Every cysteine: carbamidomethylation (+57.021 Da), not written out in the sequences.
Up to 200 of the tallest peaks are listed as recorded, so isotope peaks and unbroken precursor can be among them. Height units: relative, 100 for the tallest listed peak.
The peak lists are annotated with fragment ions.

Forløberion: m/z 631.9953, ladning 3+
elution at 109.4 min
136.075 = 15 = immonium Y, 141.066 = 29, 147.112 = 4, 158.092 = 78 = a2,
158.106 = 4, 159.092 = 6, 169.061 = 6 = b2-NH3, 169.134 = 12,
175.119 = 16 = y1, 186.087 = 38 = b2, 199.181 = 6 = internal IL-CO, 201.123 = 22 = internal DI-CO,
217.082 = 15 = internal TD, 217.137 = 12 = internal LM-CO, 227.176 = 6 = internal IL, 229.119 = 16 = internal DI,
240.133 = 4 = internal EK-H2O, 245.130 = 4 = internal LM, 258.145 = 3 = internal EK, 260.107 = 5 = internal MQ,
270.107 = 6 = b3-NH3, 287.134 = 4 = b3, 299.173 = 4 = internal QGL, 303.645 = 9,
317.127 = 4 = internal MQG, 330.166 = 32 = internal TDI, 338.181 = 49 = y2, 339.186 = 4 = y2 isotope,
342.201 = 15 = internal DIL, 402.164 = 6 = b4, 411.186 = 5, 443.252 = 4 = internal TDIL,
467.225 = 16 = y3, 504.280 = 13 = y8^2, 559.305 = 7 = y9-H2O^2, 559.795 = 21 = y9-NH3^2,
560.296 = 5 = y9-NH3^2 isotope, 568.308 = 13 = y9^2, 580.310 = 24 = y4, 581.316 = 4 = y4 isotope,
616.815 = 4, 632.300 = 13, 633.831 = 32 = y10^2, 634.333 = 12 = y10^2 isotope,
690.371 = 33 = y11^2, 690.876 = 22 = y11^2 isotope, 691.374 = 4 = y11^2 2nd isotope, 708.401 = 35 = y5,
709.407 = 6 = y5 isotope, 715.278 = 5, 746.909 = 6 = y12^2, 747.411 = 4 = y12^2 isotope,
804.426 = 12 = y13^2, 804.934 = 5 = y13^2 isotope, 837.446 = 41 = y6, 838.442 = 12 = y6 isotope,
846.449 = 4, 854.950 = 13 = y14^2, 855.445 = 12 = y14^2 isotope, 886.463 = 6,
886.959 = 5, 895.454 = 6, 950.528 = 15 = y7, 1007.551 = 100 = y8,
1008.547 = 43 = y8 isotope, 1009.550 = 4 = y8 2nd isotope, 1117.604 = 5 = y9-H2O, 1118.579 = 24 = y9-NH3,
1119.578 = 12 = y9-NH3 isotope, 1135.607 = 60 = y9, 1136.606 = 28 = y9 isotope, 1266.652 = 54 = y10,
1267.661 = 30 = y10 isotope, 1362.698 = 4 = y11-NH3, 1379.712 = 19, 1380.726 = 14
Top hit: NATDILMQGLEKLEYR
Assignment confidence: 99%
Close rivals: -
Modifications: none | Precursor error: -1.3 ppm | Intensity explained: 89% | Cleavages seen: 14 of 15 | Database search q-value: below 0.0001 | Protein match: Glutamine--fructose-6-phosphate aminotransferase [isomerizing] (glmS, Q8DTY0) | Measured neutral mass: 1892.964 Da

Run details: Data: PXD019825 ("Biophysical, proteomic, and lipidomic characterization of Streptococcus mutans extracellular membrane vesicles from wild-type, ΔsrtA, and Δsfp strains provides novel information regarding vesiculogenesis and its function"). Sample organism: Streptococcus mutans serotype C. Conditions of this sample: material: cytoplasmic membrane; medium: Terleckyj defined medium; genotype: srtA deletion. The peptides result from digestion with trypsin. Measurements were performed with Q Exactive HF as the instrument.